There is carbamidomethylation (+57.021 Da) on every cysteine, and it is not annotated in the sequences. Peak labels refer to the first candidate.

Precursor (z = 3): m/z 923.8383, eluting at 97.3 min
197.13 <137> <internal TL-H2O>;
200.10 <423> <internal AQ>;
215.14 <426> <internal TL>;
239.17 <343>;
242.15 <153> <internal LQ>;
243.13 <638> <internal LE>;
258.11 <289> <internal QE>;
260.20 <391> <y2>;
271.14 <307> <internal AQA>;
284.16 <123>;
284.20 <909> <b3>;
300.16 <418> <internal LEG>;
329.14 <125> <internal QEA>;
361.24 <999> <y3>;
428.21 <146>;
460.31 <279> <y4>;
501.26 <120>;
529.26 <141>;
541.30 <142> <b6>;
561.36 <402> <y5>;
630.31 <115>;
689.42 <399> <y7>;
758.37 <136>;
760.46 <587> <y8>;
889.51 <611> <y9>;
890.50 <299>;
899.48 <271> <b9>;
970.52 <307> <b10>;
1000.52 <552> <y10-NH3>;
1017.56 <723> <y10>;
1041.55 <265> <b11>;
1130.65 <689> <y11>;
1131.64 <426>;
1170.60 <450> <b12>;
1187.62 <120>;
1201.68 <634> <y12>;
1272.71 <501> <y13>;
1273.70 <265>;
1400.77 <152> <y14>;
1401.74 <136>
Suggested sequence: AVLEGATKEAAEKAQAALQEAGATVTLK (0.99)
Modified residues: none; Precursor error: +0.4 ppm; Share of listed intensity explained: 84%; Residues the ladder does not order: A1-L3, E4-A6, T7-E9, K13-A14, G22-A23, L27-K28

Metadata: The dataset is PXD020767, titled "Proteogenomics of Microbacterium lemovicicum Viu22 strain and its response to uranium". Derived from Microbacterium sp. LEw-1055. The protease here was trypsin. Data were collected on Q Exactive HF.